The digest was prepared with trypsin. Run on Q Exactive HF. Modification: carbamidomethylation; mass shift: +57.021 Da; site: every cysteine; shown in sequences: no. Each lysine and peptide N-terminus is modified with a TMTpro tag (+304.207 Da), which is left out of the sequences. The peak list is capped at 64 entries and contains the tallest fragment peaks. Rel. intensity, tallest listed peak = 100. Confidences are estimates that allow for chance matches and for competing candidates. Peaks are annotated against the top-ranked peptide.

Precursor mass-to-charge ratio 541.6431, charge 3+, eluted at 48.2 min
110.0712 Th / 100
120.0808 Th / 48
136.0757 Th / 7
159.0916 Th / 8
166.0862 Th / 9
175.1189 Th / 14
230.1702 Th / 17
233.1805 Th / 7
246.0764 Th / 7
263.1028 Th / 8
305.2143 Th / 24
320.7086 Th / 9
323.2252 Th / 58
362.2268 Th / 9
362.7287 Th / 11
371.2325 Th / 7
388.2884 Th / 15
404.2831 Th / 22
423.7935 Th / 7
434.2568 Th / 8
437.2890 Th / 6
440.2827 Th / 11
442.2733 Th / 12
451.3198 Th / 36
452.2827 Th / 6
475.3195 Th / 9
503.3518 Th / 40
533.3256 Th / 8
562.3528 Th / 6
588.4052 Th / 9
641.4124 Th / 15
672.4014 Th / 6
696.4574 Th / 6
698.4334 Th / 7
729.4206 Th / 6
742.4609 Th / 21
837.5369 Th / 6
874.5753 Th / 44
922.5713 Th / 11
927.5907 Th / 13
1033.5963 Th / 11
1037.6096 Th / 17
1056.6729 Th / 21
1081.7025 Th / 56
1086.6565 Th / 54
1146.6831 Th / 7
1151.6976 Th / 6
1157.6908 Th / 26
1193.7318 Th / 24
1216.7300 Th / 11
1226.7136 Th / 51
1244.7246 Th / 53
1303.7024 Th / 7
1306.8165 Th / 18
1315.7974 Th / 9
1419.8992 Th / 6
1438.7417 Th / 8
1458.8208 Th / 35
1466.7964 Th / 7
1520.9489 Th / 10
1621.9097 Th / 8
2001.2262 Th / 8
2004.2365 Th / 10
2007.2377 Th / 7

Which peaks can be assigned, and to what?
| m/z | ion |
|---|---|
| 166.0862 | y1 +F |
| 874.5753 | b2 +KH |
| 1086.6565 | b4 +PD |
| 1157.6908 | b5 +A |
| 1244.7246 | b6 +S |
| 672.4014 | b7 2+ +V |
| 729.4206 | b8 2+ +N |
| 263.1028 | y2-NH3 |
| 1226.7136 | b6-H2O |
| 1216.7300 | a6 |
| 110.0712 | H immonium |
| 120.0808 | F immonium |
| 305.2143 | tag ion |

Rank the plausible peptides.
{"KHPDASVNF": "fairly high, 95%"}

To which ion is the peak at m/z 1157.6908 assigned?
The peak at m/z 1157.6908 is b5: the first 5 residues (KHPDA), charge 1+.

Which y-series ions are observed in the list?
y1.

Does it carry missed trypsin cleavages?
Count: 1. Location: after K1.